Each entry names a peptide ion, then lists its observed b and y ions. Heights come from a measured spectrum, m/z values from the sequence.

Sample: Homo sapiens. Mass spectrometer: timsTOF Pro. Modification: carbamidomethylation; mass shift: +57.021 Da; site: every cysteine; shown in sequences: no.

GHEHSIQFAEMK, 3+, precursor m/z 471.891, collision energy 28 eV
195.088 844 b2
278.153 478 y2
324.130 526 b3
331.156 400 b6(2+)
377.184 579 y6(2+)
461.189 999 b4
478.233 463 y4
504.238 348 b9(2+)
548.221 565 b5
625.301 709 y5
661.305 526 b6
753.360 280 y6
789.364 43 b7
936.432 116 b8
1136.512 179 b10

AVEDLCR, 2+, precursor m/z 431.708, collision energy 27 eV
448.234 630 y3
528.266 593 b5
563.261 333 y4
692.303 999 y5
791.372 145 y6

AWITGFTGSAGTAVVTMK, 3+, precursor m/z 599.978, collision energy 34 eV
278.153 848 y2
478.269 999 y4
577.338 716 y5
648.375 659 y6
676.345 971 b6
749.423 424 y7
777.393 85 b7
806.444 669 y8
877.481 773 y9
921.446 537 b9
964.513 858 y10
1021.535 659 y11
1049.505 339 b11

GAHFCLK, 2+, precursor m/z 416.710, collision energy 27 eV
266.125 642 b3
413.193 266 b4
420.228 999 y3
567.296 719 y4
686.308 205 b6
704.355 595 y5